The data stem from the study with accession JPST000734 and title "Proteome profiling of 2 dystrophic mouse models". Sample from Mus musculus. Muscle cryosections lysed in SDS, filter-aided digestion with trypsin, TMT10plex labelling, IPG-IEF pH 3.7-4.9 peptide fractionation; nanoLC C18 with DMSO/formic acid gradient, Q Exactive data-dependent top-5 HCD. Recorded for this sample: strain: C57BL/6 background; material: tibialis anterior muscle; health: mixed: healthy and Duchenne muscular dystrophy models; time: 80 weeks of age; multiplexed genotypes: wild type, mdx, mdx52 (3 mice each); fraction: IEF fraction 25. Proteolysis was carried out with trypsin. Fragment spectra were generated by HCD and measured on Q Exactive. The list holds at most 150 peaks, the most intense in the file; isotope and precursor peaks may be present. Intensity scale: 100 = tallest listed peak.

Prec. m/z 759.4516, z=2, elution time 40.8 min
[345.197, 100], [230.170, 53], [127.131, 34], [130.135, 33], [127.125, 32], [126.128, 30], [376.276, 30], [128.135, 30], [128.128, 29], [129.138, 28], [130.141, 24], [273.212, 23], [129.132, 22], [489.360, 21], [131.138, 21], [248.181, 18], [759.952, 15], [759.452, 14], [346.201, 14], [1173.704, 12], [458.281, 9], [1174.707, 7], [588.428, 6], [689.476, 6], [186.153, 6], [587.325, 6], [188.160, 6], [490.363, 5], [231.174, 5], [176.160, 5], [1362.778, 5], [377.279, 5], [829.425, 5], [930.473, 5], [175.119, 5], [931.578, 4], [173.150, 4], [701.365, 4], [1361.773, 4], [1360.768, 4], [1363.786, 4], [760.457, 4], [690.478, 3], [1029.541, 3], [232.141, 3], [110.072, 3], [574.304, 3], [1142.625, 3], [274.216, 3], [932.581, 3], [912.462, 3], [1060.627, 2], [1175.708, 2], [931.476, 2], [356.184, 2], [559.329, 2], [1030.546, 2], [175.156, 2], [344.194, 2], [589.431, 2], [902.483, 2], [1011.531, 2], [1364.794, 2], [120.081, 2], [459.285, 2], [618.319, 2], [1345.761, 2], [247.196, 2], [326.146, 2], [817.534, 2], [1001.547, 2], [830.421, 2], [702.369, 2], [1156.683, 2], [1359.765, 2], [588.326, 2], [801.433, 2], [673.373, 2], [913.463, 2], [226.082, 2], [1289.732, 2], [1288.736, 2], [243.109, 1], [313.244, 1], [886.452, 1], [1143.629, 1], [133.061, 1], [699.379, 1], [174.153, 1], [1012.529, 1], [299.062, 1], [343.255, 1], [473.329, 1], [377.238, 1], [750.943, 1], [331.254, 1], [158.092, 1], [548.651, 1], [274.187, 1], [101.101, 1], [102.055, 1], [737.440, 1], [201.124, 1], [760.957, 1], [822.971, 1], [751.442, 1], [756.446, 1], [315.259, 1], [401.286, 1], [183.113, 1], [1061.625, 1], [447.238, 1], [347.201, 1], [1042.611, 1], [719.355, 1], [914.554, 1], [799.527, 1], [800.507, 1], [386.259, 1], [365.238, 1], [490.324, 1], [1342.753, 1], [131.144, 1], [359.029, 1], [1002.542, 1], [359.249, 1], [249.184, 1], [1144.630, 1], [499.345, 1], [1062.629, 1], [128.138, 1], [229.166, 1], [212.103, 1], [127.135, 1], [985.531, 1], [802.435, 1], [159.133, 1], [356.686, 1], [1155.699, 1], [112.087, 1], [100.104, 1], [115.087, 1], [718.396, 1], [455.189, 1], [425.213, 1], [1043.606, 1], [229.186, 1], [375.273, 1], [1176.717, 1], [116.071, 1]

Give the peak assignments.
376.276 → y1 +K[TMT6plex]
489.360 → y2 +L
588.428 → y3 +V
689.476 → y4 +T
817.534 → y5 +Q
931.578 → y6 +N
1060.627 → y7 +E
1173.704 → y8 +I
345.197 → b1 +[TMT6plex]-D
458.281 → b2 +I
587.325 → b3 +E
701.365 → b4 +N
829.425 → b5 +Q
930.473 → b6 +T
1029.541 → b7 +V
1142.625 → b8 +L
359.249 → y1-NH3
799.527 → y5-H2O
800.507 → y5-NH3
914.554 → y6-NH3
1042.611 → y7-H2O
1155.699 → y8-H2O
1156.683 → y8-NH3
912.462 → b6-H2O
1011.531 → b7-H2O
559.329 → a3
673.373 → a4
801.433 → a5
902.483 → a6
1001.547 → a7
750.943 → precursor-NH3++
759.452 → precursor++
183.113 → internal-TV-H2O
201.124 → internal-TV
243.109 → internal-NQ
102.055 → immonium E
230.170 → whole tag
126.128 → reporter
127.125 → reporter
127.131 → reporter
127.135 → reporter
128.128 → reporter
128.135 → reporter
128.138 → reporter
129.132 → reporter
129.138 → reporter
130.135 → reporter
130.141 → reporter
131.138 → reporter
131.144 → reporter
231.174 → whole tag isotope
346.201 → b1 isotope
347.201 → b1 2nd isotope
377.279 → y1 isotope
459.285 → b2 isotope
490.363 → y2 isotope
588.326 → b3 isotope
589.431 → y3 isotope
690.478 → y4 isotope
702.369 → b4 isotope
751.442 → precursor-NH3++ isotope
759.952 → precursor++ isotope
760.457 → precursor++ 2nd isotope
760.957 → precursor++ 3rd isotope
802.435 → a5 isotope
913.463 → b6-H2O isotope
931.476 → b6 isotope
932.581 → y6 isotope
1002.542 → a7 isotope
1012.529 → b7-H2O isotope
1030.546 → b7 isotope
1043.606 → y7-H2O isotope
1061.625 → y7 isotope
1062.629 → y7 2nd isotope
1143.629 → b8 isotope
1144.630 → b8 2nd isotope
1174.707 → y8 isotope
1175.708 → y8 2nd isotope
1176.717 → y8 3rd isotope

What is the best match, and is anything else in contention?
#1 [TMT6plex]-DIENQTVLK[TMT6plex] | confident